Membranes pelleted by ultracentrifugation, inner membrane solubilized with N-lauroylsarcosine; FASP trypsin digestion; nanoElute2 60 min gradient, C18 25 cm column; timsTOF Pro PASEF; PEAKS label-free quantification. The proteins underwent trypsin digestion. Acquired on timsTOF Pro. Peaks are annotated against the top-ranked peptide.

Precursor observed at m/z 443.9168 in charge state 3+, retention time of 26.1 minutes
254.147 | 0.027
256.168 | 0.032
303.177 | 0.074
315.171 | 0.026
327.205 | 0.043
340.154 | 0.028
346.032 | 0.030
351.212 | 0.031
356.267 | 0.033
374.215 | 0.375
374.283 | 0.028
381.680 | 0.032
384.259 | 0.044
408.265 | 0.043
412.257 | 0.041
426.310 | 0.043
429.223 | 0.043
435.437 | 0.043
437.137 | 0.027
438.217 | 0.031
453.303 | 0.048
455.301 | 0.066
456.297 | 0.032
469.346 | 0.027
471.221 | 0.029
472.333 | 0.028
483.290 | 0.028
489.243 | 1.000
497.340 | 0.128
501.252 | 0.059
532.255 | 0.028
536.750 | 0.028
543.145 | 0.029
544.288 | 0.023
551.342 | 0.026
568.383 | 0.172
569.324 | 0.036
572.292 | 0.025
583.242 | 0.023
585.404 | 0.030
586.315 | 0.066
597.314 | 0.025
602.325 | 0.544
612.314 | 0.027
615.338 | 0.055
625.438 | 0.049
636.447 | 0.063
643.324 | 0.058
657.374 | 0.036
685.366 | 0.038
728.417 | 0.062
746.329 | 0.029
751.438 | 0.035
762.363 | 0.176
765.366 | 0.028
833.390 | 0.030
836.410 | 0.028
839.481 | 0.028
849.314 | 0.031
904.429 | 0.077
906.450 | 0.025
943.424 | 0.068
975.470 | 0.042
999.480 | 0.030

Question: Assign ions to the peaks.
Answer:
256.168 → int LAA
303.177 → y2
327.205 → int LAAA
374.215 → y3
381.680 → y6^2
384.259 → int KLAA
426.310 → b4
489.243 → y4
497.340 → b5
568.383 → b6
602.325 → y5
728.417 → b7
762.363 → y6
833.390 → y7
904.429 → y8
975.470 → y9

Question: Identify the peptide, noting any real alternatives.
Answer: IKLAAAC(+57.02)LDAQR (prob. 0.99)

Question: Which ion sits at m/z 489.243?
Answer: m/z 489.243 is y4: the last 4 residues (DAQR), charge 1+.

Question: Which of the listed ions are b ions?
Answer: b4, b5, b6 and b7.

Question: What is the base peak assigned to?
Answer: It is y4 at m/z 489.243: the last 4 residues (DAQR), charge 1+.